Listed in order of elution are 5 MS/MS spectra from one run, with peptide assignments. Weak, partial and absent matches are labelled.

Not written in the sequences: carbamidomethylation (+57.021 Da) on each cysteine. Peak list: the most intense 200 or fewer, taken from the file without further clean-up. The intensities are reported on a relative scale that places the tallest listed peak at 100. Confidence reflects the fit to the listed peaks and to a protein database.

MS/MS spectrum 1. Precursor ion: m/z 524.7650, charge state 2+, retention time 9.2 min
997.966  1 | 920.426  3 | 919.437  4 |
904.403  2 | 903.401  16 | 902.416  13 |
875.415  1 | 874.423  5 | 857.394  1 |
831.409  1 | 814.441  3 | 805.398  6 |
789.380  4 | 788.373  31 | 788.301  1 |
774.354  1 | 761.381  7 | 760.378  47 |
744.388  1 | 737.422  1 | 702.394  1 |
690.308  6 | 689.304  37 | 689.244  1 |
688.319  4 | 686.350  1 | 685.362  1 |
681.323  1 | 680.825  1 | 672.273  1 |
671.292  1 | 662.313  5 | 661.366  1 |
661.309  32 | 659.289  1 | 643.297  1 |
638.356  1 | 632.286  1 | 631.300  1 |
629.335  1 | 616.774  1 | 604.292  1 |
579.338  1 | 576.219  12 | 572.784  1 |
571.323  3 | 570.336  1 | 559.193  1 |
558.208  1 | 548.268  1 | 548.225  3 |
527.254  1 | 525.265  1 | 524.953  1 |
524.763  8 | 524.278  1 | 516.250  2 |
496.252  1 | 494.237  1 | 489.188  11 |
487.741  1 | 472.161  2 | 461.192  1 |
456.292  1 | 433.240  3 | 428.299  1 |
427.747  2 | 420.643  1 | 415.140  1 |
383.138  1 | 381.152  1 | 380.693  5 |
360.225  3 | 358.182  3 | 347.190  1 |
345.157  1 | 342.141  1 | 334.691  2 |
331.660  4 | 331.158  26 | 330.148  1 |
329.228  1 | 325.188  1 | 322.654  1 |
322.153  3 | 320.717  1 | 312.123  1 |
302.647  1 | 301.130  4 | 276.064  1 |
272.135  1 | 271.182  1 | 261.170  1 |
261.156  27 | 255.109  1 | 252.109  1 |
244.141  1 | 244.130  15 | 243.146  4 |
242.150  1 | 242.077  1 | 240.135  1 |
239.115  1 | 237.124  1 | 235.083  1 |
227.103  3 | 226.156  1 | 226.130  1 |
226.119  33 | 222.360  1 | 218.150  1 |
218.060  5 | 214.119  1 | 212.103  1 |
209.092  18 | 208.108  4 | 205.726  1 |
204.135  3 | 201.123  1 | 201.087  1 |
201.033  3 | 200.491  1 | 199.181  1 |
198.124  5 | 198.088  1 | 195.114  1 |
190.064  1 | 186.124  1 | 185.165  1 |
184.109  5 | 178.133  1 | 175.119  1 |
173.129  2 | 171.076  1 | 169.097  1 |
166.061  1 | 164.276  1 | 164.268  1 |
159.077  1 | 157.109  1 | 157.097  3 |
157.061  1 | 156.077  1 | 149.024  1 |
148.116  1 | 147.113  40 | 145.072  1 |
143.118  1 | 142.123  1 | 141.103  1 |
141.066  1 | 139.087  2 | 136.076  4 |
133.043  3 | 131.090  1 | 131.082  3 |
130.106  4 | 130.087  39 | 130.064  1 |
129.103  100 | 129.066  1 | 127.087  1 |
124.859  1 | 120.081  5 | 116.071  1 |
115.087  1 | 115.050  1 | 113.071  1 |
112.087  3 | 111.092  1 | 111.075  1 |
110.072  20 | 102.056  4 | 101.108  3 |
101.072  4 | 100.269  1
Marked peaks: 147.113 y_1, 261.156 y_2, 360.225 y_3, 496.252 y_8^2, 218.060 b_2, 489.188 b_4, 576.219 b_5, 689.304 b_6, 345.157 b_6^2, 788.373 b_7, 902.416 b_8, 129.103 y_1-18, 130.087 y_1-17, 243.146 y_2-18, 244.130 y_2-17, 814.441 y_7-17, 487.741 y_8-17^2, 472.161 b_4-17, 558.208 b_5-18, 559.193 b_5-17, 671.292 b_6-18, 672.273 b_6-17, 190.064 a_2, 461.192 a_4, 548.225 a_5, 661.309 a_6, 760.378 a_7, 874.423 a_8, 516.250 precursor-17^2, 524.763 precursor^2, 456.292 int RSLV, 101.108 immonium K, 112.087 immonium R-17, 133.043 immonium C(cam), 130.106 y_1-18 isotope, 131.090 y_1-17 isotope, 148.116 y_1 isotope, 525.265 precursor^2 isotope, 662.313 a_6 isotope, 690.308 b_6 isotope, 761.381 a_7 isotope, 789.380 b_7 isotope
Proposed sequence: GCDRSLVNK [95%]

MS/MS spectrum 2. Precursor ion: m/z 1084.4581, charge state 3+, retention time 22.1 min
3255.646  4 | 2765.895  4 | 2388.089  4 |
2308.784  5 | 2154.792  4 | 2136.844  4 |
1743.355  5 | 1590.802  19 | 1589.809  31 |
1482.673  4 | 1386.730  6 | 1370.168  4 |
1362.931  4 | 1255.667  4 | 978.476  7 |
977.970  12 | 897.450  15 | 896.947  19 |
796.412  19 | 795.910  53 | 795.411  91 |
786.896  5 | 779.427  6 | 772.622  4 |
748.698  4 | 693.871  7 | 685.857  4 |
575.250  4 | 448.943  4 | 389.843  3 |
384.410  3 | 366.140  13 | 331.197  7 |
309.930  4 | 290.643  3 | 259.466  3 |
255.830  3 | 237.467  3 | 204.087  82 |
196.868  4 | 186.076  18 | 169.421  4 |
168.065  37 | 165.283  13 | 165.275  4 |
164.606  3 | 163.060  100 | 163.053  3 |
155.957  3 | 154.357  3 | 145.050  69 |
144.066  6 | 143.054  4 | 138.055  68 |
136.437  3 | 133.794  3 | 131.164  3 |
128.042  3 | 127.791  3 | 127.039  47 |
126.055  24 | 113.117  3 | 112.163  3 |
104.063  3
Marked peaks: nothing assigned
Proposed sequence: no reliable match

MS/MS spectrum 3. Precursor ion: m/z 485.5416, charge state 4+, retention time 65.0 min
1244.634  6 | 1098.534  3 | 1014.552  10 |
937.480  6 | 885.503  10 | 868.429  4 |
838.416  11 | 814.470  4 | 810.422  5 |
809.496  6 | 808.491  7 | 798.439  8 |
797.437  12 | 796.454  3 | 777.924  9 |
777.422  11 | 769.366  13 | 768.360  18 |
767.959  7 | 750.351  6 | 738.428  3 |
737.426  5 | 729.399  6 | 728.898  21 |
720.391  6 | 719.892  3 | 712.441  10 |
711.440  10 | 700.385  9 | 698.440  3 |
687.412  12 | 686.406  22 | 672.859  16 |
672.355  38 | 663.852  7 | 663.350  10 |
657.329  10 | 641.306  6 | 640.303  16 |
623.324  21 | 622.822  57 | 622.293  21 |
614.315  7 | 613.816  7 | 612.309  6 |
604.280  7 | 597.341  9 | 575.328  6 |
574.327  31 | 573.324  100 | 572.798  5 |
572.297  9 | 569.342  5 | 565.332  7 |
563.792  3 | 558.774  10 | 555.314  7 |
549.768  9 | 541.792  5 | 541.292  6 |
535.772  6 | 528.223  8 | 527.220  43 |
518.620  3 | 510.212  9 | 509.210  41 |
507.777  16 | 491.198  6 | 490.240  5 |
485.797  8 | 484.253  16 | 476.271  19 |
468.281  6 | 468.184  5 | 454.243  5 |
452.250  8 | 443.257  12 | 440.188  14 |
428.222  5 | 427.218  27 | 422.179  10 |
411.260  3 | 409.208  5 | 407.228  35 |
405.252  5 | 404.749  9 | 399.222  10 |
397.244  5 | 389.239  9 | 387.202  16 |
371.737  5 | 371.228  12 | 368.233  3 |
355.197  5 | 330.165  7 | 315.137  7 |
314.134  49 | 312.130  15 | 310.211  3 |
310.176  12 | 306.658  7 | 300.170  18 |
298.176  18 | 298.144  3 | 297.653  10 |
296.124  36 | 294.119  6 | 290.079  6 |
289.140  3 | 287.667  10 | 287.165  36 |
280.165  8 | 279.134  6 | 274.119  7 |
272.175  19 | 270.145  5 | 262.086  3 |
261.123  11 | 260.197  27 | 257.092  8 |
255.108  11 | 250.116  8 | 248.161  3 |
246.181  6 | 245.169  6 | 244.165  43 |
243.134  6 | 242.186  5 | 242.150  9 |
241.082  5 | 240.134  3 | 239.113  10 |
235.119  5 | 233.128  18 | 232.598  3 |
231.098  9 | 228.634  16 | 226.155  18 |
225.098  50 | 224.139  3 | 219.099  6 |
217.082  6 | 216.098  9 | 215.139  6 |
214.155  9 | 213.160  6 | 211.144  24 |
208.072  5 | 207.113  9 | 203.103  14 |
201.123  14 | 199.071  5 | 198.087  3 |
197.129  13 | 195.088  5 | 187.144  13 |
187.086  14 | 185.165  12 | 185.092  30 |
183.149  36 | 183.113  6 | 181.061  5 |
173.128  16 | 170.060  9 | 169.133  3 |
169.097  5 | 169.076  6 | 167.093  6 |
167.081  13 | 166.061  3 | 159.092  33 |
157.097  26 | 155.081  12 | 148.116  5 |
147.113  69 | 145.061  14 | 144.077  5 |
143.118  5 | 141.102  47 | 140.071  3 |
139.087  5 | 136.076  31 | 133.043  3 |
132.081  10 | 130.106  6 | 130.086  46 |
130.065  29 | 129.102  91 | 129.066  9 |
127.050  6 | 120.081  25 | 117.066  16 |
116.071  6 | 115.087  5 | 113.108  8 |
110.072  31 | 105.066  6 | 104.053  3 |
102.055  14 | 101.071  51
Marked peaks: nothing assigned
Proposed sequence: unassigned
Part of the spectrum fits: IWSPLVTEEGKRHPYK (4+, m/z 485.77): 147.113 y_1, 300.170 b_2, 310.176 y_2, 387.202 b_3, 407.228 y_3, 484.253 b_4, 597.341 b_5, 700.385 y_5, 885.503 y_7, 1014.552 y_8, 1244.634 y_10

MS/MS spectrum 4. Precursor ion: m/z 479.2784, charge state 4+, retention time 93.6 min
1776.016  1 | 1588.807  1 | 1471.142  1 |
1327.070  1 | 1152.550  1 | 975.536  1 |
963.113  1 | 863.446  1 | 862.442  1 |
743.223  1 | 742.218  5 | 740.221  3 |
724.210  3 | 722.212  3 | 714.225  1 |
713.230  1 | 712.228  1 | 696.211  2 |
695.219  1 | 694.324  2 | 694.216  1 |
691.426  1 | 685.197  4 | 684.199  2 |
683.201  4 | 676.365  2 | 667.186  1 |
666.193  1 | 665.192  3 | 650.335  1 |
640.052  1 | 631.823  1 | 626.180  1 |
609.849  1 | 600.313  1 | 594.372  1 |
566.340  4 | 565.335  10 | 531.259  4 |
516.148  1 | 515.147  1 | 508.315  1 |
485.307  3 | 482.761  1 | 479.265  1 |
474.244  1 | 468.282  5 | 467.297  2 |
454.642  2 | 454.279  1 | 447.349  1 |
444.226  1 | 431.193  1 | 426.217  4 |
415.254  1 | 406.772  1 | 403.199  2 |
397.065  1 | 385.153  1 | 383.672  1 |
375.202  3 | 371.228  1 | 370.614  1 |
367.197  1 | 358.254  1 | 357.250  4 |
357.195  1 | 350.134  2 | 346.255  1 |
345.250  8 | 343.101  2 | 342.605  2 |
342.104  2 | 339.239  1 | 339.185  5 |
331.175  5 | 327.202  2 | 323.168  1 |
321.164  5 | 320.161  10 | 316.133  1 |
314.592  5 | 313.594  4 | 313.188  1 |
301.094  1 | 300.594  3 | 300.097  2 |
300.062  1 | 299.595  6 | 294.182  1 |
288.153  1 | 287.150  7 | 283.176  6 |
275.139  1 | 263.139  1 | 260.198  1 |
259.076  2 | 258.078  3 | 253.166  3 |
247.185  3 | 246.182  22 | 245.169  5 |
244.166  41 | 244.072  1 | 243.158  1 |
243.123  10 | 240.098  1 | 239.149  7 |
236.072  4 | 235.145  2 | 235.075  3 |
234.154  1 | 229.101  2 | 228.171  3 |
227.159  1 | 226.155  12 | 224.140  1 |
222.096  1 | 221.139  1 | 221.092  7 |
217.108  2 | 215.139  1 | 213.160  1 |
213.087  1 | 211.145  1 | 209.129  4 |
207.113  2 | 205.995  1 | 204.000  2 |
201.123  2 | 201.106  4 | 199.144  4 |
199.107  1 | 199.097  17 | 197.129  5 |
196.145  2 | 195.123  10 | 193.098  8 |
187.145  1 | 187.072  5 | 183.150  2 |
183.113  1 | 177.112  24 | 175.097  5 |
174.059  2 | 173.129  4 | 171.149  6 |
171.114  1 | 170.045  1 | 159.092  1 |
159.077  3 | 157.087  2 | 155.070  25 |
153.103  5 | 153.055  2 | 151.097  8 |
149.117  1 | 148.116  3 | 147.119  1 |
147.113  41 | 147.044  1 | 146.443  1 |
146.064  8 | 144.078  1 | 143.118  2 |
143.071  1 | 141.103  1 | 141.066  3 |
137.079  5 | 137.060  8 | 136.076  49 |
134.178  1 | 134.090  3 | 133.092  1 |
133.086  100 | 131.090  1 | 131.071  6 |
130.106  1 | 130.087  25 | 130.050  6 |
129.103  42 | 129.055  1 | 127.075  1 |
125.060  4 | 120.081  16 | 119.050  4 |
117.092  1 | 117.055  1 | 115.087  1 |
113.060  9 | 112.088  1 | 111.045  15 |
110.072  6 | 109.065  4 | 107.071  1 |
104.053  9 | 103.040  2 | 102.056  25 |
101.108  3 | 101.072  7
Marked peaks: nothing assigned
Proposed sequence: not identified
Part of the spectrum fits: KPMSSYLRFSTEQLPK (4+, m/z 478.76): 147.113 y_1, 226.155 b_2, 244.166 y_2, 357.195 b_3, 357.250 y_3, 444.226 b_4, 485.307 y_4, 531.259 b_5, 694.324 b_6

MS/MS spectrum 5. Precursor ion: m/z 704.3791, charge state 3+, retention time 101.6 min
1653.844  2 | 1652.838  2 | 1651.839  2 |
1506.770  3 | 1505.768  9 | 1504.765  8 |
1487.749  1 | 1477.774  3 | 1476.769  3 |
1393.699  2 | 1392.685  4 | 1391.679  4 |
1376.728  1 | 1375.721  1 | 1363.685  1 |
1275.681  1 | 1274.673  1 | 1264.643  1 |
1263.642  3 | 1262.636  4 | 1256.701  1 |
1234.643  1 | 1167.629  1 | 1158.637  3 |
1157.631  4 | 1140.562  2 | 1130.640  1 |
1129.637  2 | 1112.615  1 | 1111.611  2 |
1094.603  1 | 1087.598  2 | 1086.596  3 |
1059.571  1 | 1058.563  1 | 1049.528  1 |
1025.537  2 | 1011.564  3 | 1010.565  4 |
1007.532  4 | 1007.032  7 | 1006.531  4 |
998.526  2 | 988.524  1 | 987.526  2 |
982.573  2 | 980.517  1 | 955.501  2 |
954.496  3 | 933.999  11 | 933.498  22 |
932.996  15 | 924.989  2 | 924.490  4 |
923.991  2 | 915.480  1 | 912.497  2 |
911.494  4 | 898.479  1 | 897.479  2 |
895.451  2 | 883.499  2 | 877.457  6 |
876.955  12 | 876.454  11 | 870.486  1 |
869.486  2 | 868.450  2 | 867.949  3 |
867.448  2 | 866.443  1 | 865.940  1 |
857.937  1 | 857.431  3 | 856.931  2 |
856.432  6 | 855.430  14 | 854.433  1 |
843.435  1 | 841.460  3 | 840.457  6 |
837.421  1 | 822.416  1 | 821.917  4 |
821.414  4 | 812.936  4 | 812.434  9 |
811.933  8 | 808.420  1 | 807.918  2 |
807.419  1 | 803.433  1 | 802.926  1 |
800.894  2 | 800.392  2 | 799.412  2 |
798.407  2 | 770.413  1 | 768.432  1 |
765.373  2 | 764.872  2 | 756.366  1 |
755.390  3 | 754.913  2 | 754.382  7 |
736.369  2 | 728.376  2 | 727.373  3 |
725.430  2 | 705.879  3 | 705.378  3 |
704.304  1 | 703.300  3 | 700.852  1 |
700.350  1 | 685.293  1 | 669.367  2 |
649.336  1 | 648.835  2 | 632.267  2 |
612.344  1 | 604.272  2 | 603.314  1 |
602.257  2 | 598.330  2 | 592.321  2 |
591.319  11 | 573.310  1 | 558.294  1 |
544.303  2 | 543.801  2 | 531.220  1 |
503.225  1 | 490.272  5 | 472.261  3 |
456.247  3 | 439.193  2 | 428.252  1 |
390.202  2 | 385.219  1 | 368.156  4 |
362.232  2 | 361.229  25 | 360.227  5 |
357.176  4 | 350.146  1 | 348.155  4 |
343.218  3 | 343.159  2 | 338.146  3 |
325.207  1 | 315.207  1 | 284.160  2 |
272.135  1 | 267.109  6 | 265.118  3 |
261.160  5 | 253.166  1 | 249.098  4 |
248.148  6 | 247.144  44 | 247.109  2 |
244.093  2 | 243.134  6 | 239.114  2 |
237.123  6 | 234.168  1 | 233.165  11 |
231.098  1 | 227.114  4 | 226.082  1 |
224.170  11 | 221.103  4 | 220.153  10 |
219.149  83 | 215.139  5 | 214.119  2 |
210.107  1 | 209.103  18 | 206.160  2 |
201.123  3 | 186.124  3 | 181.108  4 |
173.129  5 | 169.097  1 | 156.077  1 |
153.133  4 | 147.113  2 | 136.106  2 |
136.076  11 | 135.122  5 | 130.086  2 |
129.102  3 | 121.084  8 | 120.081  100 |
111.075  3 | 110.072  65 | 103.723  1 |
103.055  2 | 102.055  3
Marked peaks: nothing assigned
Proposed sequence: unknown

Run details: This sample is of Mus musculus origin. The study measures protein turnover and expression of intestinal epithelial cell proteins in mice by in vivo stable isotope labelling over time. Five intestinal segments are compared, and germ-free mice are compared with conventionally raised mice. The sample: fraction: SAX fraction pH 11. Digested with trypsin. Fragmentation method: HCD.